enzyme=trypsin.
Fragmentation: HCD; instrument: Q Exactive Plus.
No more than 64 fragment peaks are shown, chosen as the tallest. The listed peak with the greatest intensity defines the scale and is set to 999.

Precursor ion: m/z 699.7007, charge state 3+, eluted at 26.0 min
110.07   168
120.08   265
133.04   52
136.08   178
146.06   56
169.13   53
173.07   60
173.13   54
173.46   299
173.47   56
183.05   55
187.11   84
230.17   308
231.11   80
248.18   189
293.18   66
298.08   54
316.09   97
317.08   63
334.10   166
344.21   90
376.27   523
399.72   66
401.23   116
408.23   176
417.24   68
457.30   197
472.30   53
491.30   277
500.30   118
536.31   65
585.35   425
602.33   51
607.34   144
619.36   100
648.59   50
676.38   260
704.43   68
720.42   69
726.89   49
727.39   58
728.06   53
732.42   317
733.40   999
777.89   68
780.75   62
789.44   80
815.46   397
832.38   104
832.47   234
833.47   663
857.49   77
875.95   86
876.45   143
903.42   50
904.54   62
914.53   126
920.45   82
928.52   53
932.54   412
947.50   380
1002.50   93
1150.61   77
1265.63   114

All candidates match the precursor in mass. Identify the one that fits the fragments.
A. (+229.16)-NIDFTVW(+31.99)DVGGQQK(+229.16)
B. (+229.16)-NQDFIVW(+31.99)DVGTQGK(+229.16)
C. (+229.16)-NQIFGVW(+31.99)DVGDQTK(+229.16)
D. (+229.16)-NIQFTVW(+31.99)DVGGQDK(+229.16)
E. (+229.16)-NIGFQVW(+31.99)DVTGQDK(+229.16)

The answer is D.

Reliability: 90%
What each peak is:
733.40  y5
833.47  b5
376.27  y1
585.35  b3
932.54  b6
815.46  b5-H2O
947.50  y7
732.42  b4
230.17  tag ion
491.30  y2
120.08  F immonium
676.38  y4
832.47  y6
457.30  b2
334.10  W(+31.99)D internal
914.53  b6-H2O
1265.63  b8
619.36  y3
344.21  b1
1150.61  b7
704.43  a4
904.54  a6
602.33  y3-NH3